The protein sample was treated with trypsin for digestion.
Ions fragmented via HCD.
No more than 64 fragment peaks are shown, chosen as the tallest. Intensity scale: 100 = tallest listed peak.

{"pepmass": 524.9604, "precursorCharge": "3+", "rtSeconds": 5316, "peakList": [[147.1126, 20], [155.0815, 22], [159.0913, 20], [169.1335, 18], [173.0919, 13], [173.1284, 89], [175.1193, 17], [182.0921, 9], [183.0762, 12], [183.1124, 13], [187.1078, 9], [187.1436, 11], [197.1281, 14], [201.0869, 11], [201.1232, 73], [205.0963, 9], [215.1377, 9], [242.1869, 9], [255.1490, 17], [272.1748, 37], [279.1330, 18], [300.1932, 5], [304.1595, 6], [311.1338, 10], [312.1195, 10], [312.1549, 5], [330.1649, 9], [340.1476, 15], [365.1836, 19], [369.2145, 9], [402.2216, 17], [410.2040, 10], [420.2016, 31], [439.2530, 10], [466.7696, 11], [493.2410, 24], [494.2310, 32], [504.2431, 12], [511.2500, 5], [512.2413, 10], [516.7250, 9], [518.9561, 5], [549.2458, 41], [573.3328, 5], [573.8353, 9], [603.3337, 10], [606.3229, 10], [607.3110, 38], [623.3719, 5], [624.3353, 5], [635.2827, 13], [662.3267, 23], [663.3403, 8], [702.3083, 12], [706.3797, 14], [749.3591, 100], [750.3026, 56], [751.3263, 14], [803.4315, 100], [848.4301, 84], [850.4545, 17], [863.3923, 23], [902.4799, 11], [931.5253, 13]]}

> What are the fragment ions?
y1 = 147.1126; b2-H2O = 182.0921; b2-NH3 = 183.0762; y5++ = 304.1595; b3-H2O = 311.1338; b3-NH3 = 312.1195; int EVT-H2O = 312.1549; int EVT = 330.1649; y3 = 365.1836; y7++ = 402.2216; b4-H2O = 410.2040; int PVLE = 439.2530; y4 = 494.2310; b5-H2O = 511.2500; p-H2O+++ = 518.9561; y10++ = 573.3328; y5 = 607.3110; b6-H2O = 624.3353; y6 = 706.3797; y7 = 803.4315; y8 = 931.5253

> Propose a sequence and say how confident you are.
  QAEVTLKPVLESMK (high, 99%)
Likely co-fragmented peptide: WLDMAEER, charge 2, m/z 525.24; its peaks: y1 = 175.1193; y4 = 504.2431; y5 = 635.2827; y6 = 750.3026; y7 = 863.3923